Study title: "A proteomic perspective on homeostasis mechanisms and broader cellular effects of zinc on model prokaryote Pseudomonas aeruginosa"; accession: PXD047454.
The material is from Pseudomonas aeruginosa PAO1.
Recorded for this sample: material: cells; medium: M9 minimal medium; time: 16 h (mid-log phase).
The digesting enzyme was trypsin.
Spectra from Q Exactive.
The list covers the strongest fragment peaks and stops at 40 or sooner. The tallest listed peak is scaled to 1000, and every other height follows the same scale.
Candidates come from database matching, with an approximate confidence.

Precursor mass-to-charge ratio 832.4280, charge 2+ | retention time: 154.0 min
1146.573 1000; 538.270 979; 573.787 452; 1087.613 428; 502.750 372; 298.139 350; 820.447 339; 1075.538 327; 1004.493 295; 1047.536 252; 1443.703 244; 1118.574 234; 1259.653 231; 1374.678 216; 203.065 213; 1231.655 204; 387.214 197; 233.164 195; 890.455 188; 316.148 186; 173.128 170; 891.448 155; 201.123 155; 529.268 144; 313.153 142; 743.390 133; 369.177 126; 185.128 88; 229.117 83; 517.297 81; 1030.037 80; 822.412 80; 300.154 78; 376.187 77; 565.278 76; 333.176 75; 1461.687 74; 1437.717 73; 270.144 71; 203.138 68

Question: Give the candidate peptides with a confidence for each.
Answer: VMRPSATFNAAIDSLA (very strong, 99%)

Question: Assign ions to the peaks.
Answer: 1146.573 -> b11 | 538.270 -> b10²⁺ | 573.787 -> b11²⁺ | 502.750 -> b9²⁺ | 298.139 -> internal-IDS-H2O | 1075.538 -> b10 | 1004.493 -> b9 | 1047.536 -> a10 | 1443.703 -> b14-H2O | 1118.574 -> a11 | 1259.653 -> b12 | 1374.678 -> b13 | 203.065 -> internal-DS | 1231.655 -> a12 | 387.214 -> b3 | 890.455 -> b8 | 316.148 -> internal-IDS | 173.128 -> internal-SL-CO | 201.123 -> internal-SL | 529.268 -> b10-H2O²⁺ | 743.390 -> b7 | 185.128 -> y2-H2O | 229.117 -> internal-ID | 300.154 -> internal-AID | 565.278 -> b11-NH3²⁺ | 203.138 -> y2
Further peaks fit a co-eluting peptide: IFDSNPAVGFVALGEK, 2+, precursor 832.44. Ions: 333.176 -> y3 | 376.187 -> b3 | 517.297 -> y5 | 1087.613 -> y11